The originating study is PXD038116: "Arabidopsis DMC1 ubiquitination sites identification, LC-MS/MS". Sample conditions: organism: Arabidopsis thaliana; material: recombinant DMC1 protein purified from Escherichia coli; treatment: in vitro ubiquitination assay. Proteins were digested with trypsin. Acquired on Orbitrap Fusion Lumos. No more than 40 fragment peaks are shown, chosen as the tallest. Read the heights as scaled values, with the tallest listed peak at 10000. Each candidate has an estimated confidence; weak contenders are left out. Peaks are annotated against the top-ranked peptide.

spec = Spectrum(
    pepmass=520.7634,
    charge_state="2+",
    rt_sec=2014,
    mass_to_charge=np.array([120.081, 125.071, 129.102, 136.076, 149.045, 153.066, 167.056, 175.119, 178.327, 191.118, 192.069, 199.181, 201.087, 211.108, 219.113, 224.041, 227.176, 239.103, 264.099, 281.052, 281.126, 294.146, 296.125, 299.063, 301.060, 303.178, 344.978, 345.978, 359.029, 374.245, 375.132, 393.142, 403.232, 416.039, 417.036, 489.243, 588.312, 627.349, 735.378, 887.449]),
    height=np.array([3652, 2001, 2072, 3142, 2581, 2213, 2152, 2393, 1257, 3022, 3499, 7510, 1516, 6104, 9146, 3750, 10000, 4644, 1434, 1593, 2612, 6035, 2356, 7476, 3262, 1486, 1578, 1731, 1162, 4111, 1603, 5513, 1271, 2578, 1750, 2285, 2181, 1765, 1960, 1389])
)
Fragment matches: 120.08 imm F; 125.07 b2-H2O; 136.08 imm Y; 175.12 y1; 303.18 y3; 489.24 y5; 588.31 y6; 735.38 y7
Potential peptides:
  AAYFVAN(+0.98)GAR 85%
Mods: deamidation on N7; Formula: C47H69N13O14; Monoisotopic mass: 1039.5087 Da; Precursor error: +3.4 ppm; Measured neutral mass: 1039.512 Da